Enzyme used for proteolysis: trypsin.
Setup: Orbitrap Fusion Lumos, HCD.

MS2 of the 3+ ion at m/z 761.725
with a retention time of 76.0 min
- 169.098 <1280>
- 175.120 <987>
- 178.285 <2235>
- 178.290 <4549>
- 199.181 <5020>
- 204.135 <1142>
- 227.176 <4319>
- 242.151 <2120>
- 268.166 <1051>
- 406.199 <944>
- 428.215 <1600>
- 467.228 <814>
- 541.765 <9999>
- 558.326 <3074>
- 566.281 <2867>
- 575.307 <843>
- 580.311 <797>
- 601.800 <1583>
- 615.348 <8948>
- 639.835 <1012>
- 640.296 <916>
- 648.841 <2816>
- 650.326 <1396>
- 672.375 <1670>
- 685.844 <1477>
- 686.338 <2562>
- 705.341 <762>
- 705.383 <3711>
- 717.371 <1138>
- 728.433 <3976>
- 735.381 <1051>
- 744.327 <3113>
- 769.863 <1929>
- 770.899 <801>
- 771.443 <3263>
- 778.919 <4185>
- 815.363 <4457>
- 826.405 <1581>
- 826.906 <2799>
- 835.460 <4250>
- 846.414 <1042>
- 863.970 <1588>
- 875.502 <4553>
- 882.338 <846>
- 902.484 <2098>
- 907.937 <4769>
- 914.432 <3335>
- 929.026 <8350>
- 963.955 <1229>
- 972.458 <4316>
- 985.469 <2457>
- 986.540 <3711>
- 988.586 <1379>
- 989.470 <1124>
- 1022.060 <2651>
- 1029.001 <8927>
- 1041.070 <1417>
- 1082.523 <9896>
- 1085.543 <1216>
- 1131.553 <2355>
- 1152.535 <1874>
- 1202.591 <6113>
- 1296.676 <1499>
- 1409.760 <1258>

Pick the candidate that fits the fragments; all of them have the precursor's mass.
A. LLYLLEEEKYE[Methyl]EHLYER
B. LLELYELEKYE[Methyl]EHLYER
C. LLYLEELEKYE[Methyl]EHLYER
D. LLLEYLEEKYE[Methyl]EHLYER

LLLEYLEEKYE[Methyl]EHLYER, labeled D. Looking at matched b and y ions, we get 12 for A, 13 for B, 12 for C and 15 for D.

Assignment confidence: 85%
What each peak is: y1 at 175.120, y3 at 467.228, y4 at 580.311, y5 at 717.371, y6 at 846.414, y7 at 989.470, y8 at 1152.535, y10 2+ at 705.341, y11 2+ at 769.863, y12 2+ at 826.405, y13 2+ at 907.937, y14 2+ at 972.458, y15 2+ at 1029.001, y15 3+ at 686.338, y16 2+ at 1085.543, b2 at 227.176, a2 at 199.181, internal-LEY at 406.199, y12 2+ isotope at 826.906